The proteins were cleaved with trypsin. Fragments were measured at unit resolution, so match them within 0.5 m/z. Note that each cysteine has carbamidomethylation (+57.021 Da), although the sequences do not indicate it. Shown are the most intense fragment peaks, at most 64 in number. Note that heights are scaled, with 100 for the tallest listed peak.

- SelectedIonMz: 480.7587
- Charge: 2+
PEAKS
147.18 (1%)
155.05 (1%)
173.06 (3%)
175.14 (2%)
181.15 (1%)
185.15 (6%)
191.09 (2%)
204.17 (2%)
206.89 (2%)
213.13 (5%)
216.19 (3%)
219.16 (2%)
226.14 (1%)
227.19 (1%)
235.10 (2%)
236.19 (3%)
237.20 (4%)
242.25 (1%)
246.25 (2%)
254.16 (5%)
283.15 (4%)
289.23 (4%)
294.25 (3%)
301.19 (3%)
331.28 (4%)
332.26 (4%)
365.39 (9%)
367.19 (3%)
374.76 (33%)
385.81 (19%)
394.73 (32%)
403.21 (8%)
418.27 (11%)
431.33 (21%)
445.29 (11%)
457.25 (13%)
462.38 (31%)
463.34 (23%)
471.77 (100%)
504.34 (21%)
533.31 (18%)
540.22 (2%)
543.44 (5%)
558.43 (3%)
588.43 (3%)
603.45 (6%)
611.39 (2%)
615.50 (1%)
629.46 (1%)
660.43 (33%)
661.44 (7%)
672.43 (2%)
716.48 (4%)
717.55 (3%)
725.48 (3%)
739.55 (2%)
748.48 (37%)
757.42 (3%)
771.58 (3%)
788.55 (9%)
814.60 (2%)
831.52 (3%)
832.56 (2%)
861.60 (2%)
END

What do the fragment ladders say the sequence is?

Taking the precursor at m/z 480.7587 with its charge of 2+, we get a neutral mass of 959.503 Da.

y-ion ladder, read starting at the C-terminus, from H2O plus a proton (19.018):
y1 147.18: +128.16 = K/Q
y2 204.17: +56.99 = G
y3 332.26: +128.09 = K/Q
y4 403.21: +70.95 = A
y5 504.34: +101.13 = T
y6 603.45: +99.11 = V
y7 660.43: +56.98 = G
y8 788.55: +128.12 = K/Q
What remains between the final y ion and the whole peptide (MH+)? 171.96 = perhaps A + T, or D + G (order unknown)

In the b series, reading runs from the N-terminus and begins at a proton (1.007):
b2 173.06: +172.05 = perhaps A + T, or D + G (order unknown)
b3 301.19: +128.13 = K/Q
b ion 457.25: +156.06 = perhaps R, or G + V (order unknown)
b ion 558.43: +101.18 = T
b ion 757.42: +198.99 = perhaps A + K/Q (order unknown)
b ion 814.60: +57.18 = G
Between the last b ion and the whole peptide (MH+ - H2O): 127.90 = K/Q

What the steps support is [172.05 Da](K/Q)GVTA(K/Q)G(K/Q); they leave the rest open.

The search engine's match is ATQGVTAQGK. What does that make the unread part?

172.05 Da is AT, whose residues add up to 172.085.
The peptide's calculated mass is 959.504 Da.

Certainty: 99%
Assigned peaks:
147.18,y1
173.06,b2
204.17,y2
283.15,b3-18
301.19,b3
332.26,y3
385.81,y8-18^2+
394.73,y8^2+
403.21,y4
445.29,y9^2+
457.25,b5
471.77,precursor-18^2+
504.34,y5
558.43,b6
603.45,y6
660.43,y7
661.44,y7 isotope
739.55,b8-18
757.42,b8
788.55,y8
814.60,b9